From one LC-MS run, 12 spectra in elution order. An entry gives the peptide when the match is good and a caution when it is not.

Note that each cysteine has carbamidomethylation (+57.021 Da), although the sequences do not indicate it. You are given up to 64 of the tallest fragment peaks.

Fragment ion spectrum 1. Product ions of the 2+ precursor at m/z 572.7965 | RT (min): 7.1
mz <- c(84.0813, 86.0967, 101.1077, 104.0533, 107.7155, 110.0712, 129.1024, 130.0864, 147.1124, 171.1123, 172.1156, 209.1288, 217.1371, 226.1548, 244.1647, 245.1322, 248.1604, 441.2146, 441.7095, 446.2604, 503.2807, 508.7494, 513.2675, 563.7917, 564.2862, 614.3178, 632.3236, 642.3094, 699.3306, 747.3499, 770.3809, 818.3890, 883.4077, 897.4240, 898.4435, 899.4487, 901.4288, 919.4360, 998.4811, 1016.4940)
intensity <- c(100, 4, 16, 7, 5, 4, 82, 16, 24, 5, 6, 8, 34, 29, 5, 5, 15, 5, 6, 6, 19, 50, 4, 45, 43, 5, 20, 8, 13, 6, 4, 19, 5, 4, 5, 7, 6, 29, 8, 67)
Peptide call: KPTADEGPTTK [99%]
PTMs: none; Molecular formula: C48H81N13O19; Backbone bonds with an ion: 9 of 10; Neutral mass: 1143.578 Da
Peak assignments:
y1	147.1124
y2	248.1604
y4	446.2604
y5	503.2807
y6	632.3236
y7	747.3499
y8	818.3890
y9	919.4360
y10	1016.4940
y10 2+	508.7494
b2	226.1548
b5	513.2675
b6	642.3094
b7	699.3306
b9	897.4240
b10	998.4811
y1-H2O	129.1024
y1-NH3	130.0864
y6-H2O	614.3178
y9-H2O	901.4288
b2-NH3	209.1288
a1	101.1077
p-H2O 2+	563.7917
p-NH3 2+	564.2862
imm K-NH3	84.0813

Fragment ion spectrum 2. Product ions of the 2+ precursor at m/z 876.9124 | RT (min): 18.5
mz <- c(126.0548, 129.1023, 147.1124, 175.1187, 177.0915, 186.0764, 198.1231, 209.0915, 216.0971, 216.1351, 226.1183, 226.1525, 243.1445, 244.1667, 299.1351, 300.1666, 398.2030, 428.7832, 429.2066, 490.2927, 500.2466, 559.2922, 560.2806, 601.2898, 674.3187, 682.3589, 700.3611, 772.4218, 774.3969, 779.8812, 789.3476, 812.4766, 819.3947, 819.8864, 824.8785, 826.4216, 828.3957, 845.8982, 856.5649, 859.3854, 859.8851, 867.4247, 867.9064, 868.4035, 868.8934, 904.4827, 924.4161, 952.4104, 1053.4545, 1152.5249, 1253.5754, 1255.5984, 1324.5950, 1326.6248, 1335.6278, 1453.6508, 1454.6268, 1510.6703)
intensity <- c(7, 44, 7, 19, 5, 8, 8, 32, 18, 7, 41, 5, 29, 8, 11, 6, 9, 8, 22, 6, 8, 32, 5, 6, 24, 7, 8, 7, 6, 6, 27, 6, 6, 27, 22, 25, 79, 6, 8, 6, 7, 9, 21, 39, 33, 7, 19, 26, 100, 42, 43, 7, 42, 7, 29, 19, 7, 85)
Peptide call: NKGEATVTYDDQNAAR [99%]
PTMs: none; Molecular formula: C71H113N23O29; Backbone bonds with an ion: 12 of 15; Neutral mass: 1751.810 Da
Peak assignments:
y1	175.1187
y5	559.2922
y6	674.3187
y7	789.3476
y8	952.4104
y9	1053.4545
y10	1152.5249
y11	1253.5754
y12	1324.5950
y13	1453.6508
y14	1510.6703
y15 2+	819.8864
b2	243.1445
b3	300.1666
b4	429.2066
b5	500.2466
b6	601.2898
b7	700.3611
b2-NH3	226.1183
p-H2O 2+	867.9064
p-NH3 2+	868.4035

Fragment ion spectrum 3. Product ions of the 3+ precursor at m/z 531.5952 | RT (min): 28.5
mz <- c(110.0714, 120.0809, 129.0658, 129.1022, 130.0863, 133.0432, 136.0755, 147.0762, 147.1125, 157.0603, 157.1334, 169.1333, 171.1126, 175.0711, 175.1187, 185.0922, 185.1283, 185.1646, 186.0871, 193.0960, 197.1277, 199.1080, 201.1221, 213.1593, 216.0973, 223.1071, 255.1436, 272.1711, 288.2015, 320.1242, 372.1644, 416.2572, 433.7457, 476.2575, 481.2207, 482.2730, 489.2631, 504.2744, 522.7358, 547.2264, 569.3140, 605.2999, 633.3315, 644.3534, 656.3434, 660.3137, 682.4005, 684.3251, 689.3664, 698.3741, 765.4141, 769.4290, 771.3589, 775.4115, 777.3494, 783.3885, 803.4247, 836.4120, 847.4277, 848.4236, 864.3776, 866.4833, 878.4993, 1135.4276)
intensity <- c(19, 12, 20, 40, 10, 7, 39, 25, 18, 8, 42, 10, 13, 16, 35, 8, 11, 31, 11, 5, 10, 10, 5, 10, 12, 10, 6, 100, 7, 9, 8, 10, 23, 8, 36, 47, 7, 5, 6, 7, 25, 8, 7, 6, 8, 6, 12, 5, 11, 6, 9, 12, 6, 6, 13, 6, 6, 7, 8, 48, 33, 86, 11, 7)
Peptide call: SSSSYSQPSLGTVHR [90%]
PTMs: none; Molecular formula: C66H105N21O25; Backbone bonds with an ion: 6 of 14; Neutral mass: 1591.764 Da
Peak assignments:
y1	175.1187
y5	569.3140
y6	682.4005
y7	769.4290
y8	866.4833
y8 2+	433.7457
b2	175.0711
y9-NH3 2+	489.2631
b2-H2O	157.0603
a2	147.0762
imm H	110.0714
imm Y	136.0755

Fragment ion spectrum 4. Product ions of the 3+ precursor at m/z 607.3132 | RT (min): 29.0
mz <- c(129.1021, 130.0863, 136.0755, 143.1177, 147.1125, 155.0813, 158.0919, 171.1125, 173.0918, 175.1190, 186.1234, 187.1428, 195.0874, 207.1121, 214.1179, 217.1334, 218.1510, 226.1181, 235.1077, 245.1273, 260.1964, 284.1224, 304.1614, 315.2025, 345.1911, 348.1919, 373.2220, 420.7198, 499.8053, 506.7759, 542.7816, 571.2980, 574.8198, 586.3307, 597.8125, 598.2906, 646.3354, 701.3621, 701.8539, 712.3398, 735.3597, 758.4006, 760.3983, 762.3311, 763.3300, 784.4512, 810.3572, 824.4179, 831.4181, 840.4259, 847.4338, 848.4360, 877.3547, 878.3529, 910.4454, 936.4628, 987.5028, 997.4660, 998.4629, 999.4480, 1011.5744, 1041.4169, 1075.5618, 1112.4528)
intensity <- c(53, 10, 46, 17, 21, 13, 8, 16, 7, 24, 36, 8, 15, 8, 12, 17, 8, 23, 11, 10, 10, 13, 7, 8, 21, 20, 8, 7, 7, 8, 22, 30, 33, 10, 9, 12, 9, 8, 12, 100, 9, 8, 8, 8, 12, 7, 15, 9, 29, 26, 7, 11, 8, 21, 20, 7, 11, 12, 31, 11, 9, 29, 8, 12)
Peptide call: ATEVQFANKPSVSNEAK [90%]
PTMs: none; Molecular formula: C78H126N22O28; Backbone bonds with an ion: 5 of 16; Neutral mass: 1818.918 Da
Peak assignments:
y1	147.1125
y2	218.1510
y8	831.4181
y12 2+	646.3354
y15 2+	824.4179
b2	173.0918
y1-H2O	129.1021
y1-NH3	130.0863
y13-H2O 2+	701.3621
y13-NH3 2+	701.8539
b2-H2O	155.0813
b3-H2O	284.1224

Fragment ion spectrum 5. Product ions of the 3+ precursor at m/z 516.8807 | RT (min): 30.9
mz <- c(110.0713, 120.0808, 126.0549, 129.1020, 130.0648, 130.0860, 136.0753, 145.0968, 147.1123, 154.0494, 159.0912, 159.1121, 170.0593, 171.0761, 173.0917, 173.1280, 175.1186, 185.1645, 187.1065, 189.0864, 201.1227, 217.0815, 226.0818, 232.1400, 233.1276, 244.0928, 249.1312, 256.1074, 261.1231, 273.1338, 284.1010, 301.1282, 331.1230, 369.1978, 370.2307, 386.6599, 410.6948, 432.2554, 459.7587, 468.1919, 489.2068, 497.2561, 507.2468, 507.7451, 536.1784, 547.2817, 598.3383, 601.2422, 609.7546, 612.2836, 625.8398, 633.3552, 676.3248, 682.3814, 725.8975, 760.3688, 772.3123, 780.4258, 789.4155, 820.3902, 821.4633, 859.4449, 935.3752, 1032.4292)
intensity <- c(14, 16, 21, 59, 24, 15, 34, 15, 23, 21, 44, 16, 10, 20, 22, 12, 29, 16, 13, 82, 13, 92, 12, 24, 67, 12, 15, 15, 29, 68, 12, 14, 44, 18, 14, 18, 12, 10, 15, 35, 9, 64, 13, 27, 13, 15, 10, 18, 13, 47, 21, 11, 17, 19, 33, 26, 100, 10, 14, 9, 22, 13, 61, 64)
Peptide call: SENWPYCDGAHGR [99%]
PTMs: only the fixed ones; Molecular formula: C65H89N21O22S; Backbone bonds with an ion: 10 of 12; Neutral mass: 1547.620 Da
Peak assignments:
y1	175.1186
y2	232.1400
y3	369.1978
y5	497.2561
y5 2+	249.1312
y6	612.2836
y7	772.3123
y7 2+	386.6599
y8	935.3752
y8 2+	468.1919
y9	1032.4292
y10 2+	609.7546
b2	217.0815
b3	331.1230
y10-NH3 2+	601.2422
a2	189.0864
EN-H2O internal	226.0818
PY-CO internal	233.1276
EN internal	244.0928
PY internal	261.1231
NW-CO internal	273.1338
NW internal	301.1282
PYCD internal	536.1784
imm H	110.0713
imm Y	136.0753
imm W	159.0912

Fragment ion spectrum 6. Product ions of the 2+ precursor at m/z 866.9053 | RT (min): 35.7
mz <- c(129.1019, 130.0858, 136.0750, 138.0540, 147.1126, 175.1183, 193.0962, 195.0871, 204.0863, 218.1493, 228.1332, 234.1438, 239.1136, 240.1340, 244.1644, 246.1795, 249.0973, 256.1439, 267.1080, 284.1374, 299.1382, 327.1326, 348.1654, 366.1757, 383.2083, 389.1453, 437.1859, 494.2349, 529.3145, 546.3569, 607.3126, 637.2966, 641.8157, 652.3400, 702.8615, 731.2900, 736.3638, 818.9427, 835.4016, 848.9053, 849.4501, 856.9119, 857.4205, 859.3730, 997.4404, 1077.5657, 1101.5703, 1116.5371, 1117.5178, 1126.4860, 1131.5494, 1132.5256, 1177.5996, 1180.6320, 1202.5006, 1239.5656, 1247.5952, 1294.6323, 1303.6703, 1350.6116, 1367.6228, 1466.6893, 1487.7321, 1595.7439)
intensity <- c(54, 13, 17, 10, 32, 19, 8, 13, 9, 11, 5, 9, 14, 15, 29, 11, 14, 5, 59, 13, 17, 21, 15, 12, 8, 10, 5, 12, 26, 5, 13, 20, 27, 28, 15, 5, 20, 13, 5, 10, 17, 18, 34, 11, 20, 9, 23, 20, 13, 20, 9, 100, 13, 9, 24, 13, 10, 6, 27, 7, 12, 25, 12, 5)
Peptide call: HEVQLECTVSSNMAK [99%]
PTMs: only the fixed ones; Molecular formula: C70H117N21O26S2; Backbone bonds with an ion: 10 of 14; Neutral mass: 1731.796 Da
Peak assignments:
y1	147.1126
y2	218.1493
y6	637.2966
y10	1126.4860
y11	1239.5656
y12	1367.6228
y13	1466.6893
y14	1595.7439
b2	267.1080
b3	366.1757
b4	494.2349
b5	607.3126
b6	736.3638
b8	997.4404
y1-H2O	129.1019
y1-NH3	130.0858
y12-NH3	1350.6116
b2-H2O	249.0973
b3-H2O	348.1654
a2	239.1136

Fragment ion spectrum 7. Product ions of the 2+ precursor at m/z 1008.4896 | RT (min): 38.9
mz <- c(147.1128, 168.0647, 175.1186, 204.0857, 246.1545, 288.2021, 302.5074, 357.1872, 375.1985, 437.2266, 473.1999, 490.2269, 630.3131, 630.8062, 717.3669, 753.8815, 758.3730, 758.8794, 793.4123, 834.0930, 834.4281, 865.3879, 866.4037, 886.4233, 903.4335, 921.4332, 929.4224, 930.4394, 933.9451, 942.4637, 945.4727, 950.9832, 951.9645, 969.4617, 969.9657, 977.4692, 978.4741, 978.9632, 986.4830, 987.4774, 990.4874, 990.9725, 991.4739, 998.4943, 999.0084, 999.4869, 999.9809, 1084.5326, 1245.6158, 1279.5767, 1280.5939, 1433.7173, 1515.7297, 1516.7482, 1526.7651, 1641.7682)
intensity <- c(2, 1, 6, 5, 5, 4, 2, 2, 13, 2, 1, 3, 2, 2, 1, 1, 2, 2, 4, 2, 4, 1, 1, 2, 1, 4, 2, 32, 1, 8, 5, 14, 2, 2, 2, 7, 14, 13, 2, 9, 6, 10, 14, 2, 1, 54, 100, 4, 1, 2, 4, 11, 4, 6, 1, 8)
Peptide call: DVQTALEEEQRARDEAR [99%]
PTMs: none; Molecular formula: C80H134N28O33; Backbone bonds with an ion: 8 of 16; Neutral mass: 2014.965 Da
Peak assignments:
y1	175.1186
y2	246.1545
y3	375.1985
y4	490.2269
y6	717.3669
y10 2+	630.3131
y16 2+	950.9832
b8	886.4233
b13	1526.7651
b14	1641.7682
b16 2+	921.4332
y3-H2O	357.1872
y4-NH3	473.1999
y16-NH3 2+	942.4637
p-H2O 2+	999.4869
p-NH3 2+	999.9809

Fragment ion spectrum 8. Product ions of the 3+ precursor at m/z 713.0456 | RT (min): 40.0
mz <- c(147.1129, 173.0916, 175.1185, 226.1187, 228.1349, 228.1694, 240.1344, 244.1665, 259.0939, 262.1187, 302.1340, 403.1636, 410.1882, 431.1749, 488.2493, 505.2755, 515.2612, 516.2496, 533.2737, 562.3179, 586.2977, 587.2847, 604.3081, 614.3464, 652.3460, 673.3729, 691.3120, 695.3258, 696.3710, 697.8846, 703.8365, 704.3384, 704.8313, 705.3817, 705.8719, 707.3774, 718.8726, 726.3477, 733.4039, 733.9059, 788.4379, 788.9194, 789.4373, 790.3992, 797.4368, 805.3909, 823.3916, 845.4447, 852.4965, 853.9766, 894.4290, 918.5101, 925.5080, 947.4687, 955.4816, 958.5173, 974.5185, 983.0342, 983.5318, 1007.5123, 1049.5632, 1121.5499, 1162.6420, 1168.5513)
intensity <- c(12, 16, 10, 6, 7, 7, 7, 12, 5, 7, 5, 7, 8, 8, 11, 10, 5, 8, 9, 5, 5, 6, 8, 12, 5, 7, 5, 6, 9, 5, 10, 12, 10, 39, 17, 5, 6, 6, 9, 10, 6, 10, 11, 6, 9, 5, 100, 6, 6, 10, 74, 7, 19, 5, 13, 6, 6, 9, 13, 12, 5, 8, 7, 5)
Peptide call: TAEELQAAEDKVNHLNKVK [90%]
PTMs: none; Molecular formula: C91H153N27O32; Backbone bonds with an ion: 8 of 18; Neutral mass: 2136.115 Da
Peak assignments:
y1	147.1129
y7	852.4965
y12 2+	697.8846
y13 2+	733.4039
y14 2+	797.4368
y15 2+	853.9766
y16 2+	918.5101
y17 2+	983.0342
b2	173.0916
b3	302.1340
b4	431.1749
y2-H2O	228.1694
y14-H2O 2+	788.4379
y14-NH3 2+	788.9194
y17-NH3 2+	974.5185
b11-H2O	1168.5513
p-NH3 3+	707.3774
y13 2+ isotope	733.9059
y17 2+ isotope	983.5318

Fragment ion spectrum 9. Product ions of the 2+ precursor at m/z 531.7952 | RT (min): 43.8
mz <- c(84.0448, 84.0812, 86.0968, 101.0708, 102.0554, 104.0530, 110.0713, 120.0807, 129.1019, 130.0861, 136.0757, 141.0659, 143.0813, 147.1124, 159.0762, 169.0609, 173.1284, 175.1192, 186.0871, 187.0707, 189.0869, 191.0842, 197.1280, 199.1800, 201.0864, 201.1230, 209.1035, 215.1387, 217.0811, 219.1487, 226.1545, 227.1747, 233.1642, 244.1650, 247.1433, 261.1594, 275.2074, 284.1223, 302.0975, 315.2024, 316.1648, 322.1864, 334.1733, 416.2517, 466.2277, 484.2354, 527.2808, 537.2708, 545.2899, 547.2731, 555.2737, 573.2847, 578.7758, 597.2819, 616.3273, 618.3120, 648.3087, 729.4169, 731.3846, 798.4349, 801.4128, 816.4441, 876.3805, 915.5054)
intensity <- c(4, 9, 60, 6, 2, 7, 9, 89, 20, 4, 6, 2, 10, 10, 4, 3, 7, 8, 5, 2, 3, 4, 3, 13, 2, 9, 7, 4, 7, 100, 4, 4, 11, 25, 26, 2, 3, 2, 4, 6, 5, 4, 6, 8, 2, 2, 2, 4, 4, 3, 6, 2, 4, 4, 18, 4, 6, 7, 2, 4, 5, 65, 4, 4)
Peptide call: FVSLAETAPK [99%]
PTMs: none; Molecular formula: C49H79N11O15; Backbone bonds with an ion: 9 of 9; Neutral mass: 1061.576 Da
Peak assignments:
y1	147.1124
y2	244.1650
y3	315.2024
y4	416.2517
y5	545.2899
y6	616.3273
y7	729.4169
y8	816.4441
y9	915.5054
b2	247.1433
b3	334.1733
y1-H2O	129.1019
y1-NH3	130.0861
y2-H2O	226.1545
y5-H2O	527.2808
y8-H2O	798.4349
b3-H2O	316.1648
b8-H2O	801.4128
a2	219.1487
SL-CO internal	173.1284
AE internal	201.0864
SL internal	201.1230
imm E-H2O	84.0448
imm K-NH3	84.0812
imm L/I	86.0968
imm E	102.0554
imm F	120.0807

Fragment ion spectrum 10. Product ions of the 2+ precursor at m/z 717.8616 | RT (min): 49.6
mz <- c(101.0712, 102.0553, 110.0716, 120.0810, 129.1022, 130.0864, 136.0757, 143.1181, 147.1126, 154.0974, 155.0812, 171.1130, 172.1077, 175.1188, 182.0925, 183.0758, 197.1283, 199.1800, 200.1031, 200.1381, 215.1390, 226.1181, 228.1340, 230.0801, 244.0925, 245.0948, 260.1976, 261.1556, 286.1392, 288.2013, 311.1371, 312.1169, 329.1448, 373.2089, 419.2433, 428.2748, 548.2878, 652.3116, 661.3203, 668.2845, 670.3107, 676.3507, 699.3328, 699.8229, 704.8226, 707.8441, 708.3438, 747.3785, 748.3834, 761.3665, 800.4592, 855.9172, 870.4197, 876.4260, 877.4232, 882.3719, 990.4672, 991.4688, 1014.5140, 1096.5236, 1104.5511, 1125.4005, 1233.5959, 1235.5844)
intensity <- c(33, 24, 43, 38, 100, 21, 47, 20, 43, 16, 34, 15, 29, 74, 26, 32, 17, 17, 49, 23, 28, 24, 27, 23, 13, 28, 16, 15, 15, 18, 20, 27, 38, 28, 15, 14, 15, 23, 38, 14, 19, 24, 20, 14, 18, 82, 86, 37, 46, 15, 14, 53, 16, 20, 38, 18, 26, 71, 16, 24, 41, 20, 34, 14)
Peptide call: LPQTIEEGESFGK [70%] / PGSSGSTIGETSNIK [15%]
The evidence is split between these peptides.
Neutral mass: 1433.709 Da
Peak assignments (first sequence):
y1	147.1126
y8	882.3719
y10	1096.5236
y12 2+	661.3203
y1-H2O	129.1022
y1-NH3	130.0864
y12-H2O 2+	652.3116
imm Q	101.0712
imm E	102.0553
imm F	120.0810
Likely interfering peptide: QAELNEAQEMIR (2+, m/z 716.35): y1 175.1188, b2 200.1031, y2 288.2013, b3 329.1448, y3 419.2433, y4 548.2878, y6 747.3785, y7 876.4260, y8 990.4672

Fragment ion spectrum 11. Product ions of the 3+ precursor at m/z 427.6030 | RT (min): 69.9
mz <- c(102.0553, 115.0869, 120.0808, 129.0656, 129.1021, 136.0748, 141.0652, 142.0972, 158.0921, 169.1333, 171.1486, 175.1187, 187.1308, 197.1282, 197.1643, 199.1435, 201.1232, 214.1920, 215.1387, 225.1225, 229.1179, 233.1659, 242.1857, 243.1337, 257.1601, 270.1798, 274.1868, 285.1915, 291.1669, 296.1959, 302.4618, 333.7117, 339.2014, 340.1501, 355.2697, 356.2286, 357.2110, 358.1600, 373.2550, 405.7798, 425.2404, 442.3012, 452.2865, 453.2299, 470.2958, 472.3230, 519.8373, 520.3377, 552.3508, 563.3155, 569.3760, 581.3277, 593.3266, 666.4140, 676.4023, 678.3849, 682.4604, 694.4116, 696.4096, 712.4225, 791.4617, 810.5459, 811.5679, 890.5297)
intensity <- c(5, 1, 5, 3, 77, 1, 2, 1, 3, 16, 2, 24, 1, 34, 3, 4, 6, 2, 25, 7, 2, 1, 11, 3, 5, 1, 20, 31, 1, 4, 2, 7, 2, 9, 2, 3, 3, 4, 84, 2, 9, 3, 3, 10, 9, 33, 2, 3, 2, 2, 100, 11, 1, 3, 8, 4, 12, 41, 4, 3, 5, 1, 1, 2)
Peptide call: ELDLKIPVVVR [99%]
PTMs: none; Molecular formula: C59H105N15O16; Backbone bonds with an ion: 9 of 10; Neutral mass: 1279.787 Da
Peak assignments:
y1	175.1187
y2	274.1868
y3	373.2550
y3 2+	187.1308
y4	472.3230
y5	569.3760
y5 2+	285.1915
y6	682.4604
y7 2+	405.7798
y9 2+	519.8373
b2	243.1337
b3	358.1600
b6	712.4225
y1-NH3	158.0921
y2-NH3	257.1601
y3-NH3	356.2286
y5-NH3	552.3508
b2-H2O	225.1225
b3-H2O	340.1501
b4-H2O	453.2299
b5-H2O	581.3277
b5-H2O 2+	291.1669
b6-H2O	694.4116
b7-H2O	791.4617
b8-H2O	890.5297
a1	102.0553
a2	215.1387
PV-CO internal	169.1333
VV-CO internal	171.1486
PV internal	197.1282
VV internal	199.1435
LD-CO internal	201.1232
LK-CO internal	214.1920
LD internal	229.1179
LK internal	242.1857
PVV internal	296.1959
LKI internal	355.2697
DLK internal	357.2110
LDLK internal	470.2958

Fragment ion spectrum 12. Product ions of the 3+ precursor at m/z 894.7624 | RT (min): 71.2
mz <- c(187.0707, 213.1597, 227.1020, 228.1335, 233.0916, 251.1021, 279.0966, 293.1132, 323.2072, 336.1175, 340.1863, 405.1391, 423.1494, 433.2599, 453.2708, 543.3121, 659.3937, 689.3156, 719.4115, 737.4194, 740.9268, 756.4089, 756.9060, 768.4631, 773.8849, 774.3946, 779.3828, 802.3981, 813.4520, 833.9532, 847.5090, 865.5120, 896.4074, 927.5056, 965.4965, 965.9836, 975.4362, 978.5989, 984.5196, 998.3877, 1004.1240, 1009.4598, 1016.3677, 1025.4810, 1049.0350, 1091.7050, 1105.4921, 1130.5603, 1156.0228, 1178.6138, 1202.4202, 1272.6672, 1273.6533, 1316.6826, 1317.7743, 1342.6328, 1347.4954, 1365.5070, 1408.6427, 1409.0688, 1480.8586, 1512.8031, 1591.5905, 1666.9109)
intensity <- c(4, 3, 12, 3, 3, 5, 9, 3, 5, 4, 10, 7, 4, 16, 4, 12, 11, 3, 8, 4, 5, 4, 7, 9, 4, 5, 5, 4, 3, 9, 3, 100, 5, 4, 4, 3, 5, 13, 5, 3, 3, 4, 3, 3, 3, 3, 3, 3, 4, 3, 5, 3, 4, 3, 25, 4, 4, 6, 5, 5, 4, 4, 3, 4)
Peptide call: YDGSYEDSVGEYPEIIPPKPLADK [99%]
PTMs: none; Molecular formula: C122H180N26O42; Backbone bonds with an ion: 13 of 23; Neutral mass: 2681.265 Da
Peak assignments:
y5	543.3121
y7	768.4631
y8	865.5120
y8 2+	433.2599
y9	978.5989
y12	1317.7743
y12 2+	659.3937
y13	1480.8586
y13 2+	740.9268
y15	1666.9109
y15 2+	833.9532
y18 2+	984.5196
y19 2+	1049.0350
y20 2+	1130.5603
b2	279.0966
b3	336.1175
b4	423.1494
b9	1016.3677
b12	1365.5070
b14	1591.5905
y8-H2O	847.5090
b4-H2O	405.1391
b9-H2O	998.3877
b12-H2O	1347.4954
a2	251.1021
GE internal	187.0707
PE internal	227.1020
YE internal	293.1132
PPK internal	323.2072
PEI internal	340.1863
PEII internal	453.2708

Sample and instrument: Taxonomy: Nasonia vitripennis. Proteolytic enzyme: trypsin. What were the spectra measured on? Q Exactive HF.